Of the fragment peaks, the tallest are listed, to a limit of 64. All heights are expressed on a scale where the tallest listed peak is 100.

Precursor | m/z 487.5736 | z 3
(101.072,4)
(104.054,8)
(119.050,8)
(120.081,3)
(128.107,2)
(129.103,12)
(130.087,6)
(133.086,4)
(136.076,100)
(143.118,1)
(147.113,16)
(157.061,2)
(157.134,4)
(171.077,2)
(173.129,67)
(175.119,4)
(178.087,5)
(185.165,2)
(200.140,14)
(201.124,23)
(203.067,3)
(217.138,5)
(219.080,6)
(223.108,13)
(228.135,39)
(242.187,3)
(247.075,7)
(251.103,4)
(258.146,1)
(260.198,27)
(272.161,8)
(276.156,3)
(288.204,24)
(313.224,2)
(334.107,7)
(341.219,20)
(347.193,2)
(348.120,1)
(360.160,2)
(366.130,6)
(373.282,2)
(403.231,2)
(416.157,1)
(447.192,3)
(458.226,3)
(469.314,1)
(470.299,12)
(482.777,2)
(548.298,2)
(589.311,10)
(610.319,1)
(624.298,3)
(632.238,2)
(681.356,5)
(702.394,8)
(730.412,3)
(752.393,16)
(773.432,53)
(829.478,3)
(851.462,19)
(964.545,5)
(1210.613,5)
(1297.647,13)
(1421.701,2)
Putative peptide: unassigned
Precursor neutral mass: 1459.699 Da

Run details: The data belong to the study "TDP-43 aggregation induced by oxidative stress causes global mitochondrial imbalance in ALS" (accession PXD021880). Biological source: Mus musculus. Cleavage enzyme: trypsin. Data were collected on Q Exactive HF. Fragment peaks have been charge-reduced to 1+ wherever their charge could be determined.